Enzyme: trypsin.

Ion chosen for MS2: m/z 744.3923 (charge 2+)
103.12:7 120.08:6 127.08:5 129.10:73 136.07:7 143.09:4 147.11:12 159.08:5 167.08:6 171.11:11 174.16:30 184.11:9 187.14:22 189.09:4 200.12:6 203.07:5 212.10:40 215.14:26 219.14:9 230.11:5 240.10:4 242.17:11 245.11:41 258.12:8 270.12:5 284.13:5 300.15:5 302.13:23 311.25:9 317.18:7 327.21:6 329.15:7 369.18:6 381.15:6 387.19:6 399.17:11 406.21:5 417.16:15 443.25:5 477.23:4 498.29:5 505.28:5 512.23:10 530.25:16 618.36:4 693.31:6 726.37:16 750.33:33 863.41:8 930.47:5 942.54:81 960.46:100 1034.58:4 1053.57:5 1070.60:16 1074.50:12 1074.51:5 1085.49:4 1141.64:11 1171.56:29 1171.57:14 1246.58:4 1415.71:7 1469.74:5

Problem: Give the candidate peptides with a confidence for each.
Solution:
1) STSAAQPNLLVSGSR	99%

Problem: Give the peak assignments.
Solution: b2 at 189.09; b4-H2O at 329.15; y4 at 406.21; y5 at 505.28; y6 at 618.36; y9 at 942.54; y10-NH3 at 1053.57; y10 at 1070.60; y11 at 1141.64

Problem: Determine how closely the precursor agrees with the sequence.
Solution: Referenced to the computed m/z of 744.3943, the error is -2.6 ppm.

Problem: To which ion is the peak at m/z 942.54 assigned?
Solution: m/z 942.54 is due to y9, that is, the last 9 residues (PNLLVSGSR), charge 1+.